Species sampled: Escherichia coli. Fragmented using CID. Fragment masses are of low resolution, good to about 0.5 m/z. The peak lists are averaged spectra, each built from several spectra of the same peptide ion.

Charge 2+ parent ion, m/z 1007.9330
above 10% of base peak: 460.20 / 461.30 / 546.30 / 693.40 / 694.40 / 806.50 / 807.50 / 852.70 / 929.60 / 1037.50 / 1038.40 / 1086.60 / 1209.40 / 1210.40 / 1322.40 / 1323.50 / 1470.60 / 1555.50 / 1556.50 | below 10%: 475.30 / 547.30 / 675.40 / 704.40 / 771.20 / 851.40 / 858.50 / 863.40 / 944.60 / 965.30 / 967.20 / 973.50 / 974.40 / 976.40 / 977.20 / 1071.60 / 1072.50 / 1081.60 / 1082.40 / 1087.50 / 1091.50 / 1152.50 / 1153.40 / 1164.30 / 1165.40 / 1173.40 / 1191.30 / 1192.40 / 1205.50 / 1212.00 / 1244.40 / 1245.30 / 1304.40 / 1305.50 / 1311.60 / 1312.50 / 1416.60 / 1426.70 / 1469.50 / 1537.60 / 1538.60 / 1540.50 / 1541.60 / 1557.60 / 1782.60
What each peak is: y4 at 460.20, y6 at 704.40, y7 at 851.40, y9 at 1037.50, y10 at 1152.50, y11 at 1209.40, y12 at 1322.40, y13 at 1469.50, y14 at 1540.50, y15^2+ at 852.70, b4 at 475.30, b5 at 546.30, b6 at 693.40, b7 at 806.50, b8 at 863.40, b11 at 1164.30, b12 at 1311.60, b13 at 1426.70, b14 at 1555.50, y11-18 at 1191.30, y12-18 at 1304.40, b6-18 at 675.40, b14-18 at 1537.60, b14-17 at 1538.60, y4 isotope at 461.30, b5 isotope at 547.30, b6 isotope at 694.40, y11 isotope at 1210.40
Possible identities:
#1 Q[-17.0265]TVYAFLGDGEM[+15.9949]DEPESK: high
Backbone bonds with an ion: 11 of 17 | Protein match: Pyruvate dehydrogenase E1 component (aceE, P0AFG8) | Location: 223-240 | Stretches of unproven order: Q1-V3, G10-E11, P15-K18